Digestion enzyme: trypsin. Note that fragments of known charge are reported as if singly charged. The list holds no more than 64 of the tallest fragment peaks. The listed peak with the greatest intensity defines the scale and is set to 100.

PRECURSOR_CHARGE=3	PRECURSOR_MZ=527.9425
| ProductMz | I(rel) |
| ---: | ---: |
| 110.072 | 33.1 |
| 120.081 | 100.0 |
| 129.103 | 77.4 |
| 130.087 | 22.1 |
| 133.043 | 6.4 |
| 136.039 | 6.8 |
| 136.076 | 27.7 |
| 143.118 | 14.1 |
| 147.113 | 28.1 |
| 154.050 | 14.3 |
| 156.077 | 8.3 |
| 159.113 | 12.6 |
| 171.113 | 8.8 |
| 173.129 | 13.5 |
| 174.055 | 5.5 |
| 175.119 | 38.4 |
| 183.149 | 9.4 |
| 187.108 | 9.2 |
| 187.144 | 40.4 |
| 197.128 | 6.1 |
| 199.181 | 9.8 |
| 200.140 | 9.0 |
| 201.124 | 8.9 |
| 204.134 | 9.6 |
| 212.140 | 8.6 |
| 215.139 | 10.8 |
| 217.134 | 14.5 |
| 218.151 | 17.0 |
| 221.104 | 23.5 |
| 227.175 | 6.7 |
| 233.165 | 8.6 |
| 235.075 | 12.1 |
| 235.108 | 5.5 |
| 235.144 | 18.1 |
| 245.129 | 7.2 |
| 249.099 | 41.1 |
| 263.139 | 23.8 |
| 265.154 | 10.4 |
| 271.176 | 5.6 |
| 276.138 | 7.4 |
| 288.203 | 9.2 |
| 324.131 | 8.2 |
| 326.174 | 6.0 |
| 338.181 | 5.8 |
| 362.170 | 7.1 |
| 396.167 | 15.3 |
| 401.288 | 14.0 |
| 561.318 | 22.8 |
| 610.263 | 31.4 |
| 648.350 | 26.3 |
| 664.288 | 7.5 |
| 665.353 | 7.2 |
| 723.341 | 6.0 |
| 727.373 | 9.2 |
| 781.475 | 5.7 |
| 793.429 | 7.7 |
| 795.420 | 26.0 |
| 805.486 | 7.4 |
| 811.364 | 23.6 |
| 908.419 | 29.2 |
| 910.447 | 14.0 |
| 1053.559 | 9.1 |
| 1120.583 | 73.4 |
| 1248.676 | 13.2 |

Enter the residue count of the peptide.
13 residues.

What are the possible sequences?
VSM[Oxidation]KPLDFSC[Carbamidomethyl]ILR
Reliability: secure, 99%

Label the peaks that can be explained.
175.119: y1 +R | 288.203: y2 +L | 401.288: y3 +I | 561.318: y4 +C[Carbamidomethyl] | 648.350: y5 +S | 795.420: y6 +F | 910.447: y7 +D | 1120.583: y9 +PL | 1248.676: y10 +K | 187.108: b2 +VS | 271.176: y2-NH3 | 159.113: a2 | 326.174: int PLD | 120.081: F immonium | 133.043: C(cam) immonium

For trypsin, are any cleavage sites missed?
No missed cleavages.